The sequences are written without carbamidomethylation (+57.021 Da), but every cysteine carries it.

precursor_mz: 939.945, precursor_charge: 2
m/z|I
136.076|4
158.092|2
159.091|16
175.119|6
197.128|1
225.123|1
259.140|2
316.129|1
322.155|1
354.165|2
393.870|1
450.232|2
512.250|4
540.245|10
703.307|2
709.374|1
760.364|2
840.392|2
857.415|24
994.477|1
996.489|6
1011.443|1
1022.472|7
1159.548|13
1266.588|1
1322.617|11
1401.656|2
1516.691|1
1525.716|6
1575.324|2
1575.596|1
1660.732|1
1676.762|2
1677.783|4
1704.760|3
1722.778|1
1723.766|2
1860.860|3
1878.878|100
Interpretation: (pyro)-QLEWYYRPFYSSTR [99%]
Modifications: cyclisation to pyroglutamate on the N-terminus
Monoisotopic mass: 1877.8737 Da
Backbone bonds with an ion: 10 of 13
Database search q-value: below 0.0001
Neutral mass: 1877.875 Da
Fragment assignments: 136.08 [Imm-Y]; 158.09 [y1-NH3]; 159.09 [Imm-W]; 175.12 [y1]; 197.13 [a2]; 225.12 [b2]; 259.14 [y2-NH3]; 316.13 [int(EW)]; 354.17 [b3]; 450.23 [y4]; 512.25 [a4]; 540.25 [b4]; 703.31 [b5]; 760.36 [y6]; 840.39 [y7-NH3]; 857.42 [y7]; 994.48 [a7]; 996.49 [y8-NH3]; 1022.47 [b7]; 1159.55 [y9-NH3]; 1266.59 [b9]; 1322.62 [y10-NH3]; 1516.69 [b11]; 1525.72 [y11]; 1676.76 [a13]; 1704.76 [b13]; 1878.88 [prec]

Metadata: Sample from Schistosoma mansoni. Sample conditions: material: esophageal fragment; time: adult, 45 days after mouse infection. Proteolysis was carried out with trypsin.